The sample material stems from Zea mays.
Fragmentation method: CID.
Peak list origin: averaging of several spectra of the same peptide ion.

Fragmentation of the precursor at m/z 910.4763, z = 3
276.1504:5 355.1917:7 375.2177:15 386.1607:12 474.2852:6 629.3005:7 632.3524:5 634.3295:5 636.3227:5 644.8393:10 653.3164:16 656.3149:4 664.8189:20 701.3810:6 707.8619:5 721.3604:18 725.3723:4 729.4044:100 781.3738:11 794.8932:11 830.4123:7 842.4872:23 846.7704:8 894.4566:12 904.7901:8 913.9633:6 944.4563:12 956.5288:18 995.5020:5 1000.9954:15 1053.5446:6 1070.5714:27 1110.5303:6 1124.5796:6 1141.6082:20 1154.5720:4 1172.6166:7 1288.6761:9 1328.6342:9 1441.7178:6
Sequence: SSPNPGLQITDFALFANNLPSAVVEK
How sure: 99%
Lower-ranked matches: n/a
PTMs: none | Chemical formula: C123H193N31O39 | Monoisotopic mass: 2728.4072 Da | Share of listed intensity explained: 74% | Bond coverage: 17 of 25 | Stretches of unproven order: S1-N4, P5-L7, F12-A13, S21-A22, E25-K26
Annotated peaks:
729.4044: y7
1070.5714: y10
842.4872: y8
1141.6082: y11
956.5288: y9
653.3164: b7
375.2177: y3
386.1607: b4
894.4566: b9
781.3738: b8
644.8393: y12 2+
1328.6342: b13
1288.6761: y12
904.7901: precursor-NH3 3+
355.1917: PSAV internal
1172.6166: y22 2+
474.2852: y4
1124.5796: y11-NH3
1053.5446: y10-NH3
1441.7178: b14
1110.5303: b11
701.3810: y13 2+
276.1504: y2
636.3227: y12-NH3 2+
632.3524: y6
995.5020: b10